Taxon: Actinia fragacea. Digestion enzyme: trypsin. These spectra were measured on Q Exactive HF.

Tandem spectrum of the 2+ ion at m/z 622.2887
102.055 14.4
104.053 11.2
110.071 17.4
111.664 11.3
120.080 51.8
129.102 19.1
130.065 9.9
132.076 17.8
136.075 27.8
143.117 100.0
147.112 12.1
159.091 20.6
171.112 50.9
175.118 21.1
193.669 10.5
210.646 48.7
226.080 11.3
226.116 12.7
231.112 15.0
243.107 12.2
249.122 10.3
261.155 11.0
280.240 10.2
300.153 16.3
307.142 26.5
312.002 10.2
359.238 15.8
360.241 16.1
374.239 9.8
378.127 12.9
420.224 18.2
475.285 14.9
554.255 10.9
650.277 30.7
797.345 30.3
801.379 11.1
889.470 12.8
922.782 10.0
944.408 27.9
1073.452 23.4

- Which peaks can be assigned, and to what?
  - 147.112: y1 +K
- 307.142: y2 +C[Carbamidomethyl]
- 420.224: y3 +L
- 650.277: y5 +DD
- 797.345: y6 +F
- 944.408: y7 +F
- 1073.452: y8 +E
- 171.112: b2 +AV
- 300.153: b3 +E
- 129.102: y1-H2O
- 143.117: a2
- 378.127: internal FDD
- 102.055: imm E
- 120.080: imm F

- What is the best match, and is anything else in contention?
  AVEFFDDLC[Carbamidomethyl]K, probability 99%

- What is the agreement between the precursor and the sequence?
  Using the theoretical m/z of 622.2868, one obtains an error of +3.0 ppm.